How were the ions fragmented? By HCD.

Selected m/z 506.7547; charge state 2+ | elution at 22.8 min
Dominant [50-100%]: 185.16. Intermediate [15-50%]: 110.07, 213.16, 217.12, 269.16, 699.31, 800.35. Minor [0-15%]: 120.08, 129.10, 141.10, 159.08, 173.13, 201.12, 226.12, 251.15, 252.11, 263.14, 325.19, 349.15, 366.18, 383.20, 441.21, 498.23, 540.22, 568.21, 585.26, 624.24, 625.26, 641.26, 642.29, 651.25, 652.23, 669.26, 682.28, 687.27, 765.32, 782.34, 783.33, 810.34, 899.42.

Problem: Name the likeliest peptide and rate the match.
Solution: IVTGGSDNHL
Probability correct: 0.99

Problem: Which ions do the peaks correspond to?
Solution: 269.16 [y2+], 383.20 [y3+], 498.23 [y4+], 585.26 [y5+], 642.29 [y6+], 699.31 [y7+], 800.35 [y8+], 899.42 [y9+], 213.16 [b2+], 441.21 [b9++], 251.15 [y2-H2O+], 366.18 [y3-NH3+], 625.26 [y6-NH3+], 682.28 [y7-NH3+], 782.34 [y8-H2O+], 783.33 [y8-NH3+], 185.16 [a2+], 159.08 [int(TG)], 173.13 [int(VT-CO)], 201.12 [int(VT)], 252.11 [int(NH)], 110.07 [immonium H]

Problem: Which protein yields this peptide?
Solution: Serine hydroxymethyltransferase, cytosolic (SHMT1, P34896), residues 349 to 358.

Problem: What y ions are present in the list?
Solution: y2, y3, y4, y5, y6, y7, y8 and y9.